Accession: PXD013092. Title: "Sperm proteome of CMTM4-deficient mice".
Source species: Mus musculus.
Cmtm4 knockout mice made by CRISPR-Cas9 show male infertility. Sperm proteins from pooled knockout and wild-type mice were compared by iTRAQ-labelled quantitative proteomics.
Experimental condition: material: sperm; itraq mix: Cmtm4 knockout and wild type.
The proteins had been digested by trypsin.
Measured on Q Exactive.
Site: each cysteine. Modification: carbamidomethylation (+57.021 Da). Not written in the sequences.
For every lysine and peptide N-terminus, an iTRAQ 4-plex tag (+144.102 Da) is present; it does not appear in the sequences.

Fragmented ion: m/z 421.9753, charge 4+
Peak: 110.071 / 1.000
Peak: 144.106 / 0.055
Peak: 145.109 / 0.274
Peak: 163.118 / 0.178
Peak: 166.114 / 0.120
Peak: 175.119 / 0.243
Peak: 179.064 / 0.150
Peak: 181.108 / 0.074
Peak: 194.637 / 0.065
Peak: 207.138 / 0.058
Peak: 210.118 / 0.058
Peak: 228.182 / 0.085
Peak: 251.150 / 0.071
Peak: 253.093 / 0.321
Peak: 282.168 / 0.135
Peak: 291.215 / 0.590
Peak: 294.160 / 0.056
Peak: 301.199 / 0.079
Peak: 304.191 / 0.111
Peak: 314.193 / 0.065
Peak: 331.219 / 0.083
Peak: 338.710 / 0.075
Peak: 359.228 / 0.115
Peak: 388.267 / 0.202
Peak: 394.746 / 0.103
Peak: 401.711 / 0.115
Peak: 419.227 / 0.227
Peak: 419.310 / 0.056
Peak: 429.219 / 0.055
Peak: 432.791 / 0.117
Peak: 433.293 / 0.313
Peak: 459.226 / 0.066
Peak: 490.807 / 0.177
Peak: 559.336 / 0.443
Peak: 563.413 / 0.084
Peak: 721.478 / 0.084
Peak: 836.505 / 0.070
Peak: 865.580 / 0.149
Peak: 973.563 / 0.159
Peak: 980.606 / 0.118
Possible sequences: {"HHVLHDQEVDRR": 0.99}
Modifications: only the fixed ones
Calculated monoisotopic mass: 1683.8675 Da
Backbone bonds with an ion: 6 of 11
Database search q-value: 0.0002
From protein: 2-oxoglutarate dehydrogenase-like, mitochondrial (Ogdhl, E9Q7L0)
Position in protein: 693-704
Measured neutral mass: 1683.872 Da
Residues the ladder does not order: V3-H5, Q7-D10
Peak assignments: y1 at 175.119 | y2 at 331.219 | y2++ at 166.114 | y6++ at 401.711 | y7++ at 459.226 | b1 at 282.168 | b2 at 419.227 | b2++ at 210.118 | y2-NH3 at 314.193 | y3-NH3 at 429.219 | immonium H at 110.071 | intact tag at 145.109